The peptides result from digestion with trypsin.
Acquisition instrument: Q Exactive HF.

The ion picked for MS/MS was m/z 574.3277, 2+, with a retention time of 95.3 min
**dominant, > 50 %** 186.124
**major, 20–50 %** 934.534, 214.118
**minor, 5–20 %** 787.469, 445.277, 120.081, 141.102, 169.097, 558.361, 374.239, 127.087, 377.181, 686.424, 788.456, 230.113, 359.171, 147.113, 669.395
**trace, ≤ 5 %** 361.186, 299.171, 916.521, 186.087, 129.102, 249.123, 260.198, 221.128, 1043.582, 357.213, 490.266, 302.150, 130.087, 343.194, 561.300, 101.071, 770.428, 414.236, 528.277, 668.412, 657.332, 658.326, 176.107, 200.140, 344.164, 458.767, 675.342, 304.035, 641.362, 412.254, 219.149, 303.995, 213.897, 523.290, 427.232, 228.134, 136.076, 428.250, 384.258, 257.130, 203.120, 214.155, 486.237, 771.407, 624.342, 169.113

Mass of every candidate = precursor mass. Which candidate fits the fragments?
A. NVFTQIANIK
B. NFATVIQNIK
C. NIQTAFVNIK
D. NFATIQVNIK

It is A, NVFTQIANIK.

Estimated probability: 99%
What each peak is:
m/z 147.11: y1
m/z 260.20: y2
m/z 374.24: y3
m/z 445.28: y4
m/z 558.36: y5
m/z 686.42: y6
m/z 787.47: y7
m/z 934.53: y8
m/z 214.12: b2
m/z 361.19: b3
m/z 129.10: y1-H2O
m/z 130.09: y1-NH3
m/z 357.21: y3-NH3
m/z 428.25: y4-NH3
m/z 669.40: y6-NH3
m/z 916.52: y8-H2O
m/z 458.77: y8-H2O^2
m/z 344.16: b3-NH3
m/z 186.12: a2
m/z 186.09: int AN
m/z 200.14: int NI-CO
m/z 221.13: int FT-CO
m/z 228.13: int NI
m/z 230.11: int TQ
m/z 249.12: int FT
m/z 299.17: int IAN
m/z 359.17: int FTQ-H2O
m/z 377.18: int FTQ
m/z 412.25: int IANI
m/z 414.24: int TQIA
m/z 427.23: int QIAN
m/z 490.27: int FTQI
m/z 101.07: imm Q
m/z 120.08: imm F